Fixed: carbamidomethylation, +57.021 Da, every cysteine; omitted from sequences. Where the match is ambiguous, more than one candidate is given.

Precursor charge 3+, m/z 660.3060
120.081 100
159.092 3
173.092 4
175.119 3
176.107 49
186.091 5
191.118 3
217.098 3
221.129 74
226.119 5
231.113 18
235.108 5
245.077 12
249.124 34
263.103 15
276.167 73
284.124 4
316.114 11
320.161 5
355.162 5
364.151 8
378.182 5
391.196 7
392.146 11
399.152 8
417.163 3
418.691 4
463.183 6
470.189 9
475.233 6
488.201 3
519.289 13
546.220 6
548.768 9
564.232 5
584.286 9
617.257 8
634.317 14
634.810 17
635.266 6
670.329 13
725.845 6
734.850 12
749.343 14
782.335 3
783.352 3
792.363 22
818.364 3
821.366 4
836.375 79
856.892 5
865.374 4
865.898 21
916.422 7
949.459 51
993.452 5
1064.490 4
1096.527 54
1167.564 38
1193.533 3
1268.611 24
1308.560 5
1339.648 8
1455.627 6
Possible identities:
1. FTFDEATAFISDDKDTR: almost certain
Mods: none
Elemental formula: C87H127N21O32
Calculated monoisotopic mass: 1977.8956 Da
Cleavages seen: 16 of 16
Measured neutral mass: 1977.896 Da
Residues the ladder does not order: none
Fragment annotation:
120.081 100 imm F
159.092 3 ?
173.092 4 internal AT
175.119 3 y1
176.107 49 ?
186.091 5 ?
191.118 3 ?
217.098 3 ?
221.129 74 a2
226.119 5 ?
231.113 18 b2-H2O
235.108 5 internal FD-CO
245.077 12 internal DE
249.124 34 b2
263.103 15 internal FD
276.167 73 y2
284.124 4 ?
316.114 11 internal DEA
320.161 5 internal TAF
355.162 5 ?
364.151 8 internal TFD
378.182 5 b3-H2O
391.196 7 y3
392.146 11 internal FDE
399.152 8 ?
417.163 3 internal DEAT
418.691 4 y7^2
463.183 6 internal FDEA
470.189 9 ?
475.233 6 y8^2
488.201 3 ?
519.289 13 y4
546.220 6 ?
548.768 9 y9^2
564.232 5 ?
584.286 9 y10^2
617.257 8 ?
634.317 14 y5
634.810 17 y11^2
635.266 6 ?
670.329 13 y12^2
725.845 6 y13-H2O^2
734.850 12 y13^2
749.343 14 y6
782.335 3 ?
783.352 3 y14-H2O^2
792.363 22 y14^2
818.364 3 y7-H2O
821.366 4 ?
836.375 79 y7
856.892 5 y15-H2O^2
865.374 4 b8-H2O
865.898 21 y15^2
916.422 7 y16^2
949.459 51 y8
993.452 5 ?
1064.490 4 ?
1096.527 54 y9
1167.564 38 y10
1193.533 3 ?
1268.611 24 y11
1308.560 5 ?
1339.648 8 y12
1455.627 6 ?

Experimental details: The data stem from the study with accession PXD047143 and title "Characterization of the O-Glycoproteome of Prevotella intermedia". The sample originates from Prevotella intermedia ATCC 25611 = DSM 20706. Experimental condition: strain: ATCC 25611. Proteolytic enzyme: trypsin. The experiment used Orbitrap Fusion Lumos as its mass spectrometer.